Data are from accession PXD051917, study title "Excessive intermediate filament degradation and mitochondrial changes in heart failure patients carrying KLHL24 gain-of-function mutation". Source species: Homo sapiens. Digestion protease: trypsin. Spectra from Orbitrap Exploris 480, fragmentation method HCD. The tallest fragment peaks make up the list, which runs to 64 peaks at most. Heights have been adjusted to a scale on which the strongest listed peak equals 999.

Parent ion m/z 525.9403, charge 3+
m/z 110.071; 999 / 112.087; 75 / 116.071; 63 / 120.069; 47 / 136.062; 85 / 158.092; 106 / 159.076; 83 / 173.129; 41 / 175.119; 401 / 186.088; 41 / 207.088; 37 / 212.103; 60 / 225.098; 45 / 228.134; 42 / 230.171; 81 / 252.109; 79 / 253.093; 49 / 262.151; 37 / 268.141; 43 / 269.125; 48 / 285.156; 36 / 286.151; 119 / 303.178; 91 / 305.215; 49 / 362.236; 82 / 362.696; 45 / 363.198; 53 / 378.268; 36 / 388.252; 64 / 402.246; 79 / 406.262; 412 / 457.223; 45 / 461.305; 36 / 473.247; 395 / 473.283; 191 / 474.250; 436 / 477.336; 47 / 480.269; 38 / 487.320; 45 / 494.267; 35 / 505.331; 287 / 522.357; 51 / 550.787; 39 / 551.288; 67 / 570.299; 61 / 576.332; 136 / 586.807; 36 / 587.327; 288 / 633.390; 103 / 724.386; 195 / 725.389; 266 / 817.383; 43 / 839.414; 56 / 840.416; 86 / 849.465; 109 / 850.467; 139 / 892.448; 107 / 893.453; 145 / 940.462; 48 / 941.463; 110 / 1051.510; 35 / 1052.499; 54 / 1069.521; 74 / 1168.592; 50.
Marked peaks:
y1: 175.12
y3: 303.18
y8: 817.38
y1-NH3: 158.09
y3-NH3: 286.15
immonium R-NH3: 112.09
intact tag: 305.22
First choice: [TMTpro]-AASQPPNSSEAGR [0.90]
PTMs: a TMTpro tag on the N-terminus
Calculated mass: 1574.7973 Da
Precursor mass error: +1.1 ppm
Matched intensity: 12%
Cleavages seen: 3 of 12
Protein: Ena/VASP-like protein (EVL, Q9UI08)
Location: 311-323
Species: Homo sapiens
Likely interfering peptide: [TMTpro]-TVQTDHNAVQR (3+, m/z 524.95): y3 402.25, y4 473.28, b2 505.33, y5 587.33, b3 633.39, y6 724.39, y7 839.41, b5 849.47, y8 940.46